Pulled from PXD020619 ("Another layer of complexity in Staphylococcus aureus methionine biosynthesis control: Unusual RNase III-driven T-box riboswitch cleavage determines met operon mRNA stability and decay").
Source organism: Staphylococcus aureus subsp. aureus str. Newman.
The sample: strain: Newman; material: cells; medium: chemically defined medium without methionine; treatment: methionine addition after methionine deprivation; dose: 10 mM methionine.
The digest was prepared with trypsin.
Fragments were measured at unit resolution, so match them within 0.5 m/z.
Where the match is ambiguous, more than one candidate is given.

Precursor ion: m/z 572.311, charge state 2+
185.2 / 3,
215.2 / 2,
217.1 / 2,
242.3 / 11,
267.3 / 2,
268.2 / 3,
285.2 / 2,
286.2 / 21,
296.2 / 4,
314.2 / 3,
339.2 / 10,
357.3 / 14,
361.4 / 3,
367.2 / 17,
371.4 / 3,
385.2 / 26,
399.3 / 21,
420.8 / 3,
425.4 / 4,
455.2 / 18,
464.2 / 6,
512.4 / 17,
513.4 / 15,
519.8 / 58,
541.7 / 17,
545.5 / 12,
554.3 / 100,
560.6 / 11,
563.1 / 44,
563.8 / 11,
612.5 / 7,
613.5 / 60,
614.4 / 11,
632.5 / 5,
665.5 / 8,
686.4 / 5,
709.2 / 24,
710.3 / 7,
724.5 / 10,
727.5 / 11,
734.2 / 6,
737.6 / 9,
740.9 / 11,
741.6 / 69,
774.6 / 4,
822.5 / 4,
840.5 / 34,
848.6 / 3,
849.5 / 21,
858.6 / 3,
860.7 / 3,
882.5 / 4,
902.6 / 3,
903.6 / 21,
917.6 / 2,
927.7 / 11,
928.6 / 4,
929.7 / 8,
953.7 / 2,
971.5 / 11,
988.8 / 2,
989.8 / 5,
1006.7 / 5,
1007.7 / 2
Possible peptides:
1. ESSVQTLIMK[+8.0142] [0.99]
Modifications: a heavy SILAC label on K10; Chemical formula: C42[13C]6H86N10[15N]2O17S; Monoisotopic mass: 1142.6097 Da; Backbone bonds with an ion: 8 of 9; Organism: Staphylococcus aureus
Peak annotations:
217.1: b2
268.2: y2-H2O
286.2: y2 or b3-H2O
371.4: y6++
385.2: b4-H2O
399.3: y3
420.8: y7++
512.4: y4
563.1: precursor-H2O++
613.5: y5
632.5: b6
724.5: y6-NH3
727.5: b7-H2O
741.6: y6
822.5: y7-H2O
840.5: y7
858.6: b8
927.7: y8
928.6: y8 isotope
971.5: b9-H2O
989.8: b9